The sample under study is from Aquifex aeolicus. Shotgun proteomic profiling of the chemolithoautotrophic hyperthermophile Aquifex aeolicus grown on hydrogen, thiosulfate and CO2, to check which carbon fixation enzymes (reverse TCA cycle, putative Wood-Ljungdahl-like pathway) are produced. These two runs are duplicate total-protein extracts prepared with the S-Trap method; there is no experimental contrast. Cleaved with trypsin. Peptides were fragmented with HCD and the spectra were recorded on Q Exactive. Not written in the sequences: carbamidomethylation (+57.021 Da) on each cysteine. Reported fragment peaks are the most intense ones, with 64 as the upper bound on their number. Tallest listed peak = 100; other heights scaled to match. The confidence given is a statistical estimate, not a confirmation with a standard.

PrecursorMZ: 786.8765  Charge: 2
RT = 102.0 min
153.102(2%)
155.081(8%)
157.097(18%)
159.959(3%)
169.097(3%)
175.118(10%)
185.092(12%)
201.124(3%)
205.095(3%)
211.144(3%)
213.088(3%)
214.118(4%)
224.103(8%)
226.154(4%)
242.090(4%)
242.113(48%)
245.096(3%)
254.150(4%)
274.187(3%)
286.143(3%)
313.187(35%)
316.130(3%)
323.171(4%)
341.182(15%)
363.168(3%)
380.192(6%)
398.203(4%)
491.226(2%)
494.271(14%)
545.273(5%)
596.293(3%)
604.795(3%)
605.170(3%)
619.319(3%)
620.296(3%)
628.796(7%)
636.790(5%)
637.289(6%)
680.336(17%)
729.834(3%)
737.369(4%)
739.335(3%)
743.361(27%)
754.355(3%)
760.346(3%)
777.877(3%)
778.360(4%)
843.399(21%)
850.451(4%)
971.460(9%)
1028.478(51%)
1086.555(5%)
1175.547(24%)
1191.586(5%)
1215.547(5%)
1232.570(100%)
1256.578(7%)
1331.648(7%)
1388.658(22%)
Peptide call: SPGVGFGQYGEGYVR
Match probability: 0.99
Modifications: none; Error: +1.0 ppm; Explained intensity: 82%; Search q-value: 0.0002; Source protein: Aminotransferase (aspC2, O67864); Residues: 364-378; Species: Aquifex aeolicus; Peptide ends: one end was not made by the enzyme; Residues the ladder does not order: G10-E11, G12-Y13
Assignments: 155.081 PG internal, 157.097 a2, 175.118 y1, 185.092 b2, 205.095 GF internal, 214.118 a3, 224.103 b3-H2O, 242.113 b3, 254.150 PGV internal, 274.187 y2, 313.187 a4, 323.171 b4-H2O, 341.182 b4, 380.192 b5-H2O, 398.203 b5, 494.271 y4, 545.273 b6, 680.336 y6, 743.361 y14²⁺, 777.877 precursor-H2O²⁺, 778.360 precursor-NH3²⁺, 843.399 y7, 971.460 y8, 1028.478 y9, 1175.547 y10, 1215.547 y11-NH3, 1232.570 y11, 1331.648 y12, 1388.658 y13